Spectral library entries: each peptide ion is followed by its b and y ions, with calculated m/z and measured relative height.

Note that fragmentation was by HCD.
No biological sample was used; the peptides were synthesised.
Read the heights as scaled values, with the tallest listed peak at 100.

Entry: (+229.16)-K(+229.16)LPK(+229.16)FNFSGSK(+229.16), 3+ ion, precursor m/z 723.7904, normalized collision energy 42
294.218	9	b1^2
350.760	4	b2^2
376.276	34	y1
463.308	14	y2
520.329	24	y3
577.915	18	b4^2
587.428	100	b1
607.361	32	y4
651.449	5	b5^2
700.512	32	b2
708.471	15	b6^2
735.429	21	y9^2
754.430	16	y5
782.005	3	b7^2
791.971	6	y10^2
825.521	4	b8^2
868.473	16	y6
1015.541	13	y7
1469.852	8	y9

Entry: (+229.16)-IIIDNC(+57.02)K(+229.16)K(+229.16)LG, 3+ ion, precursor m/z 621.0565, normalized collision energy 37
343.254	50	b1
452.323	5	y4^2
456.338	41	b2
532.339	6	y5^2
546.381	18	y3
569.422	15	b3
589.360	100	y6^2
646.873	17	y7^2
658.394	9	b7^2
684.449	65	b4
703.416	36	y8^2
759.958	72	y9^2
798.492	6	b5
903.639	3	y4
1177.713	7	y6
1292.740	8	y7
1405.824	3	y8

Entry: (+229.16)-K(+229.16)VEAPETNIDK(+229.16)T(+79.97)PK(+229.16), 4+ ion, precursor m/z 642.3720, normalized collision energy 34
294.218	9	b1^2
343.752	9	b2^2
376.276	23	y1
408.273	52	b3^2
443.792	32	b4^2
473.328	100	y2
492.318	5	b5^2
506.304	16	y4^2
556.839	20	b6^2
587.428	3	b1
607.363	18	b7^2
620.359	6	y6^2
638.382	21	b11^3
664.385	24	b8^2
686.497	3	b2
720.927	8	b9^2
778.440	30	b10^2
815.539	7	b3
876.471	3	y11^2
886.576	6	b4
1112.672	3	b6
1327.762	2	b8